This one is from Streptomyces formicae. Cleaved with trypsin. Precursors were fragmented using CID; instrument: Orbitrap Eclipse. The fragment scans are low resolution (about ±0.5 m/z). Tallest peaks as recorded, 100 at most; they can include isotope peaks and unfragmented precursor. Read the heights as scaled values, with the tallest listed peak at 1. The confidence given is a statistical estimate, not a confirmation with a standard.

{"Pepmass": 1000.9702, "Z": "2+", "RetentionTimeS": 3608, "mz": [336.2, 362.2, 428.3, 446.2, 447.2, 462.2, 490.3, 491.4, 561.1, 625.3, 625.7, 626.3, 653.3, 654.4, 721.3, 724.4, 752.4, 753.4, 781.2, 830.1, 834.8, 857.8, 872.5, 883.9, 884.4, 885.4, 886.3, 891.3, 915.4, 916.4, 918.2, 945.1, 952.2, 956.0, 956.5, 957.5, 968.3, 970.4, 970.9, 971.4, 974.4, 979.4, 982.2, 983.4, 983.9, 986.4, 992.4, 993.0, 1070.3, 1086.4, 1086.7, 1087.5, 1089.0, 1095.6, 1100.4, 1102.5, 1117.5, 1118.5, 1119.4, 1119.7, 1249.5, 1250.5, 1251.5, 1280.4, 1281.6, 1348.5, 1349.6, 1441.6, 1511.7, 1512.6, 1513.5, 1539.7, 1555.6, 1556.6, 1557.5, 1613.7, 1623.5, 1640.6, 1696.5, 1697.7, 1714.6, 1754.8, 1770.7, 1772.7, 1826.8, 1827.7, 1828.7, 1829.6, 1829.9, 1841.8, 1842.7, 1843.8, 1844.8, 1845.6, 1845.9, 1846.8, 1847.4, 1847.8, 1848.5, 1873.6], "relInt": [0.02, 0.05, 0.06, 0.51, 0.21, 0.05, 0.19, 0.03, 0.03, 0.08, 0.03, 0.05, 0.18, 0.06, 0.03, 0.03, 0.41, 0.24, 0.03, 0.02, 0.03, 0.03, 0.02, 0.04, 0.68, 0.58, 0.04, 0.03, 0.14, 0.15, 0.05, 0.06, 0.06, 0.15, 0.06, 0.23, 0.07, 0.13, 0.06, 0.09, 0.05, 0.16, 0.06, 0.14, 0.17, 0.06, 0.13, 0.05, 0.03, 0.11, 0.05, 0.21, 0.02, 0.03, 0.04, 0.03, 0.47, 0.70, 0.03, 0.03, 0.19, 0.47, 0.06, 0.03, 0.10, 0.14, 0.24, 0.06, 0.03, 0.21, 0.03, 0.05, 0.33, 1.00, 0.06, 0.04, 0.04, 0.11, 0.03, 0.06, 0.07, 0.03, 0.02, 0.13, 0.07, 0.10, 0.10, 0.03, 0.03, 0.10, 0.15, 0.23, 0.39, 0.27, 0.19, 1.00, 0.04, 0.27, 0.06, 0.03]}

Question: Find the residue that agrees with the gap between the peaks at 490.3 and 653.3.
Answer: Observed difference: 163.0. Matching residue: tyrosine (Y). Residue mass: 163.1.

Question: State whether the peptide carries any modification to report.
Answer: Yes, this peptide has a TMTpro tag on the N-terminus and carbamidomethylation on C9.

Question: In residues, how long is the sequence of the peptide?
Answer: Its length is 14 residues.

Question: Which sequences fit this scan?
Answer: [+304.2071]-GQYVYSDYC[+57.0215]DGTIR
Probability correct: 0.99

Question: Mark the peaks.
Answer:
* 884.4 = y7+
* 446.2 = y4+
* 1117.5 = b7+
* 752.4 = b4+
* 1555.6 = b10+
* 753.4 = b4+ 13C
* 447.2 = y4+ 13C
* 490.3 = b2+
* 1249.5 = y10+
* 653.3 = b3+
* 915.4 = b5+
* 1348.5 = y11+
* 1086.4 = y9+
* 1826.8 = b13+
* 428.3 = y4-H2O+
* 654.4 = b3+ 13C
* 362.2 = b1+
* 974.4 = a6+
* 462.2 = a2+
* 1100.4 = b7-NH3+
* 724.4 = a4+
* 721.3 = y6+
* 1511.7 = y12+
* 491.4 = b2+ 13C

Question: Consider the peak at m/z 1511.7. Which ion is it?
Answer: At m/z 1511.7: y12+, corresponding to the last 12 residues (YVYSDYCDGTIR), charge 1+.

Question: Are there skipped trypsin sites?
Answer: No.